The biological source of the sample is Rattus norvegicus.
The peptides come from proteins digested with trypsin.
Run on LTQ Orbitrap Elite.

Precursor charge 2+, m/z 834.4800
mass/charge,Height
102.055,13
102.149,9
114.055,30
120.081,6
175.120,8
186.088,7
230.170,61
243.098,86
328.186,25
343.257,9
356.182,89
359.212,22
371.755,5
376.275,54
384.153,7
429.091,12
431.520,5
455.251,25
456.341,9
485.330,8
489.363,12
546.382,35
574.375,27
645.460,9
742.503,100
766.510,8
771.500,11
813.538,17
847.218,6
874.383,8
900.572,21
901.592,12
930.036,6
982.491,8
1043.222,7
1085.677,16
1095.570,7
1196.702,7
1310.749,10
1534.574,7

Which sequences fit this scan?
[Acetyl]-AELVQGQSAPVGLK[TMT6plex]
Estimated confidence: secure, 99%

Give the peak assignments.
- 102.055: imm E
- 114.055: b1
- 186.088: int QG
- 230.170: intact tag
- 243.098: b2
- 328.186: a3
- 356.182: b3
- 376.275: y1
- 455.251: b4
- 489.363: y2
- 546.382: y3
- 742.503: y5
- 813.538: y6
- 900.572: y7

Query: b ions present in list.
b1, b2, b3 and b4.